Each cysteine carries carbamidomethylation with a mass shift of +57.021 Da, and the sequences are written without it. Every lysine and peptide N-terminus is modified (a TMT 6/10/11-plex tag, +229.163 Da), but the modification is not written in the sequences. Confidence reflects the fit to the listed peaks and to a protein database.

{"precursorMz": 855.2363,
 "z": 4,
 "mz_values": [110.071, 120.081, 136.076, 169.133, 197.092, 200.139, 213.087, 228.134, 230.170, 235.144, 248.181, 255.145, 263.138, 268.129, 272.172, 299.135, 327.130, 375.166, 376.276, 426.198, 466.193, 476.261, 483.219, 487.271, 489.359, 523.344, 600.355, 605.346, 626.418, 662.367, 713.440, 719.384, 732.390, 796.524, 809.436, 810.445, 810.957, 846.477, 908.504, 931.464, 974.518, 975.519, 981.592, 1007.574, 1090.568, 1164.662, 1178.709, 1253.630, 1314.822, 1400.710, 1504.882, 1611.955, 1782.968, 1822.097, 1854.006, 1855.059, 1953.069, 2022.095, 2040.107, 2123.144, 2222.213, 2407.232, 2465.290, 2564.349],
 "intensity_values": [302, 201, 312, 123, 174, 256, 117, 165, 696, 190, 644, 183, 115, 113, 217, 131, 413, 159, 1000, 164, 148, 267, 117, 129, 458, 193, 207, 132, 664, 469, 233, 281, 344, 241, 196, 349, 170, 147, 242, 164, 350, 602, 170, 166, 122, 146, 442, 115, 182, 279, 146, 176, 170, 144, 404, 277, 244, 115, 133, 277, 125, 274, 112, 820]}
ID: GAEILADTFKDYAVSTVPVADGLHLK 99%
Modifications: only the fixed ones | Calculated monoisotopic mass: 3416.9164 Da | Share of listed intensity explained: 39% | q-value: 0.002 | Neutral mass: 3416.916 Da | Stretches of unproven order: G1-E3, A6-K10, D11-Y12, T16-V17, P18-D21, G22-L23
Annotated peaks: 110.071 [imm H], 120.081 [imm F], 136.076 [imm Y], 230.170 [cleaved tag], 376.276 [y_1], 487.271 [b_3], 489.359 [y_2], 600.355 [b_4], 626.418 [y_3], 713.440 [b_5], 796.524 [y_5], 1178.709 [y_9], 1504.882 [b_10], 1782.968 [b_12], 1854.006 [b_13], 1953.069 [b_14], 2022.095 [b_15-H2O], 2040.107 [b_15], 2123.144 [b_16-H2O], 2222.213 [b_17-H2O]

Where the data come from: The biological source of the sample is Homo sapiens. Pilot study mapping proteome and phosphoproteome changes in Barrett's esophagus lesions versus paired adjacent normal squamous tissue and biopsies from non-Barrett's patients. Two cohorts of ten biopsies each (discovery, deeply fractionated; validation, shallow) were TMT-multiplexed, with phosphopeptide enrichment. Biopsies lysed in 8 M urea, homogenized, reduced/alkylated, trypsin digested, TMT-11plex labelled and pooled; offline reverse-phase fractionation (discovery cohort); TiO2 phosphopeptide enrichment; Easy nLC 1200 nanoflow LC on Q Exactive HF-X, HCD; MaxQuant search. Sample details: material: esophageal biopsy; multiplexed: Barrett's esophagus, paired adjacent normal and non-Barrett's control biopsies. The protein sample was treated with trypsin for digestion. Spectrometer: Q Exactive HF-X. Charge deconvolution was applied to those fragments whose charge was readable.